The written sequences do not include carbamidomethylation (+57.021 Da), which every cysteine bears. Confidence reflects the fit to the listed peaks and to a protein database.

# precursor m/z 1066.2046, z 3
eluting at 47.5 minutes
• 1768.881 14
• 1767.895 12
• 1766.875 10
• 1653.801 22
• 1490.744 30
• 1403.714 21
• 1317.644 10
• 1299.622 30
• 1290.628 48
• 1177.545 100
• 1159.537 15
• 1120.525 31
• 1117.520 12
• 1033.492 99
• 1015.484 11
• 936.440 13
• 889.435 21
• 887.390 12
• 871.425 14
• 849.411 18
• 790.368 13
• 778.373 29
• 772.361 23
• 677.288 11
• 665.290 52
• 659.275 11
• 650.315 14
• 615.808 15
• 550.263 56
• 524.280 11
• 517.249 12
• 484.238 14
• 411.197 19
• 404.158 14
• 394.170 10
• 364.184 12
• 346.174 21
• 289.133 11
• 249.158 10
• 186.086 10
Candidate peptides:
#1 FGQGTGEIVGGNLSILYSLLGSPSAIDCKDK, 99%
Mods: only the fixed ones
Chemical formula: C140H226N36O47S
Share of listed intensity explained: 87%
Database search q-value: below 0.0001
Source protein: Peptidase U61, LD-carboxypeptidase A (Fjoh_1218, A5FKL7)
Protein positions: 166-196
Peak labels: {"y11": 1177.545, "y9": 1033.492, "y4": 550.263, "y5": 665.290, "y12": 1290.628, "y10": 1120.525, "y14": 1490.744, "b14-H2O": 1299.622, "y6": 778.373, "b8-H2O": 772.361, "y15": 1653.801, "b9": 889.435, "int(LYS-H2O)": 346.174, "y13": 1403.714, "y7": 849.411, "y11-H2O": 1159.537, "b9-H2O": 871.425, "int(DCK)": 404.158, "int(PSAID)": 484.238, "b8": 790.368, "y8": 936.440, "b12": 1117.520, "y9(2+)": 517.249, "int(LYS)": 364.184, "int(CK)": 289.133, "b7-H2O": 659.275, "y9-H2O": 1015.484, "b7": 677.288, "int(GQ)": 186.086, "b14": 1317.644, "y16": 1766.875}

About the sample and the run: The biological source of the sample is Flavobacterium johnsoniae UW101. Conditions of this sample: strain: UW101; material: soluble fraction; extract: SDS-PAGE gel bands, trypsin digest. Enzymatic digestion was performed using trypsin. The measurements were made on Orbitrap Fusion Lumos.